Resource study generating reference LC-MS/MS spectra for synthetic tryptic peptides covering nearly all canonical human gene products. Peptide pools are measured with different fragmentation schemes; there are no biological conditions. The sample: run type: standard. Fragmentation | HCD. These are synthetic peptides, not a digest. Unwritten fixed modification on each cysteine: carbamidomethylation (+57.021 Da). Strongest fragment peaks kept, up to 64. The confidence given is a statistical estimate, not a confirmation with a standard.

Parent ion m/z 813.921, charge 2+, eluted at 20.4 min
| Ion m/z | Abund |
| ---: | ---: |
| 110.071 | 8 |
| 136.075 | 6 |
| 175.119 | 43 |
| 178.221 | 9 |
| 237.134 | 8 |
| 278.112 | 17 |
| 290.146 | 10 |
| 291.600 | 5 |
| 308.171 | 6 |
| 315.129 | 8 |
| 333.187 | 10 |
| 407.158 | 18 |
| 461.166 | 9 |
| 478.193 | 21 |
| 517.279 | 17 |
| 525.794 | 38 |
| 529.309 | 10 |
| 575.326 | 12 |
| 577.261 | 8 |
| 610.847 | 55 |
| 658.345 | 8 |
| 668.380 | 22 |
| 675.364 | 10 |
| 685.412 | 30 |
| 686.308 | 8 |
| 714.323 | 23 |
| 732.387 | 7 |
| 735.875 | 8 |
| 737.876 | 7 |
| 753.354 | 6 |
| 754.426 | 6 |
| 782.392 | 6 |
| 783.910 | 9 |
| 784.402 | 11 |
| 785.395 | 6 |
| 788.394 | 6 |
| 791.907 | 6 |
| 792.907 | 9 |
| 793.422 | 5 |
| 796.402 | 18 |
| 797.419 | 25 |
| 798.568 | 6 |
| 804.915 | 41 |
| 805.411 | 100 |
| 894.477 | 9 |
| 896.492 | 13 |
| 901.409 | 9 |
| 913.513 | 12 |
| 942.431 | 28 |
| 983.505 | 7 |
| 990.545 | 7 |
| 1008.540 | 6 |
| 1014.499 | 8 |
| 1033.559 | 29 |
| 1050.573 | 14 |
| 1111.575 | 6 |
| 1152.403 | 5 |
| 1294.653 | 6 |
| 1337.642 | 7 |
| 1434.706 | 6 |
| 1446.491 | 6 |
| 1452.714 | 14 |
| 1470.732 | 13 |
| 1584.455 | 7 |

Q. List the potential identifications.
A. YNEAVHVEPVRASR
Estimated confidence: 99%

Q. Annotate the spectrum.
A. 175.12 -> y1; 333.19 -> y3; 685.41 -> y6; 913.51 -> y8; 1050.57 -> y9; 525.79 -> y9²⁺; 575.33 -> y10²⁺; 610.85 -> y11²⁺; 675.36 -> y12²⁺; 732.39 -> y13²⁺; 278.11 -> b2; 407.16 -> b3; 478.19 -> b4; 577.26 -> b5; 714.32 -> b6; 942.43 -> b8; 1294.65 -> b11; 1452.71 -> b13; 668.38 -> y6-NH3; 797.42 -> y7-NH3; 896.49 -> y8-NH3; 1033.56 -> y9-NH3; 517.28 -> y9-NH3²⁺; 461.17 -> b4-NH3; 1434.71 -> b13-H2O; 804.92 -> precursor-H2O²⁺; 805.41 -> precursor-NH3²⁺; 237.13 -> int(VH); 308.17 -> int(AVH); 315.13 -> int(NEA); 110.07 -> H immonium; 136.08 -> Y immonium

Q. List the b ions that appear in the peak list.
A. b2, b3, b4, b5, b6, b8, b11 and b13.

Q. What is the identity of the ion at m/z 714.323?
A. m/z: 714.323 | Ion: b6 | Description: the first 6 residues (YNEAVH), charge 1+